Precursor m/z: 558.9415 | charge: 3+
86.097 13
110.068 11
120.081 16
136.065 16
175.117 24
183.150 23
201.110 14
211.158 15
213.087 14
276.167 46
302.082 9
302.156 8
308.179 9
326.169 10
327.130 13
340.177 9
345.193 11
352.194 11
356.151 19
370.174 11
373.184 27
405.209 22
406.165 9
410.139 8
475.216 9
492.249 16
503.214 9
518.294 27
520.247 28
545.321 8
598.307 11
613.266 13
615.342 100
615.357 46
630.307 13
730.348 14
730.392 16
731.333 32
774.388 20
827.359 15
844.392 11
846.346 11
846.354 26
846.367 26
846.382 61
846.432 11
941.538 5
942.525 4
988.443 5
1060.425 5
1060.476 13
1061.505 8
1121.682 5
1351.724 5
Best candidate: SERFPNDVDPIETR
Certainty: 99%
Molecular formula: C71H111N21O26
Precursor mass error: +1.0 ppm
Intensity explained: 48%
Backbone bonds with an ion: 9 of 13
Taxon: Escherichia coli
Precursor neutral mass: 1673.803 Da
Order taken from the database: S1-R3, P5-N6, V8-D9
Identified fragments:
imm. L/I 86.10
imm. F 120.08
y1 175.12
internal-DP 213.09
y2 276.17
y5^2 308.18
internal-DPI 326.17
internal-PND 327.13
a3 345.19
b3-NH3 356.15
b3 373.18
y3 405.21
y4 518.29
b4 520.25
y5 615.34
b6 731.33
b7 846.37
b9 1060.48

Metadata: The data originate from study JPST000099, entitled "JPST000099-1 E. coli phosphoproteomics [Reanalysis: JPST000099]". The sample material stems from Escherichia coli. The sample: extract: phosphopeptide enrichment. Digestion: trypsin. Instrument used: TripleTOF 5600.